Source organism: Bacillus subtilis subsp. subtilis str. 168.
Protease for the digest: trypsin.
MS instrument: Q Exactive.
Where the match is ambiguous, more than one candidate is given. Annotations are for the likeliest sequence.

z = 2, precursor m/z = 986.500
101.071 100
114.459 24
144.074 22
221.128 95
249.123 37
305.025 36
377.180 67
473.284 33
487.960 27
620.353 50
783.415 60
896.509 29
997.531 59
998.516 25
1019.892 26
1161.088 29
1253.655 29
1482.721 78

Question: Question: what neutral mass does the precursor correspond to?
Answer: First m/z − 1.00728, then × 2: 1970.985 Da.

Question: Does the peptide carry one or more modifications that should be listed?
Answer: No, none.

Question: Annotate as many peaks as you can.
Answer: imm Q at 101.071, a2 at 221.128, b2 at 249.123, b3 at 377.180, y5 at 473.284, y6 at 620.353, y7 at 783.415, y8 at 896.509, y9 at 997.531, y11 at 1253.655, y13 at 1482.721

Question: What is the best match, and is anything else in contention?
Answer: TFQLNDQQTLYFGGLAR [high]

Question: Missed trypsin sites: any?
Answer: No missed cleavages.